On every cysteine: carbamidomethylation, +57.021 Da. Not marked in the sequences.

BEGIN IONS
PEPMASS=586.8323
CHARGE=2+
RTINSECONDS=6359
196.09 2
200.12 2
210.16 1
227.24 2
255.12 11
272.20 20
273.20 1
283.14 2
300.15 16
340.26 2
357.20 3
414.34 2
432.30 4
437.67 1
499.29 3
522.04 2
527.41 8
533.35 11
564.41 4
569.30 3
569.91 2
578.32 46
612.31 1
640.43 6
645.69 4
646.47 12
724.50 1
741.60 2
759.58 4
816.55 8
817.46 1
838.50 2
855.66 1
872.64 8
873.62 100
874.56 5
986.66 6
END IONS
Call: WLGGLLTNYK(+8.01)
Chance of being right: 0.50
Other candidates: WLGGILTNYK(+8.01), 0.50
Leucine and isoleucine cannot be told apart here.
Observed mass: 1171.650 Da
Peak labels, assuming the first: a2+ = 272.20, b2+ = 300.15, b3+ = 357.20, y3+ = 432.30, a5+ = 499.29, b5+ = 527.41, y4+ = 533.35, p-H2O++ = 578.32, b6+ = 640.43, y5+ = 646.47, y6+ = 759.58, y7+ = 816.55, y7+ iso1 = 817.46, y8+ = 873.62, y8+ iso1 = 874.56, y9+ = 986.66

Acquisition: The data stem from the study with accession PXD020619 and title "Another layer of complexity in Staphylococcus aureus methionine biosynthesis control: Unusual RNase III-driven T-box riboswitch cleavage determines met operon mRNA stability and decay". This sample is of Staphylococcus aureus subsp. aureus str. Newman origin. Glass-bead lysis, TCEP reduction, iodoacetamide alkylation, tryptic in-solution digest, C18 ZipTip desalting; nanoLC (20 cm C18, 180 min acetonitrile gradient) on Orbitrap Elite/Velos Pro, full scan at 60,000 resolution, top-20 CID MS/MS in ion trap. Proteins were subjected to digestion with trypsin. Fragmentation used: CID. The fragment scans are low resolution (about ±0.5 m/z).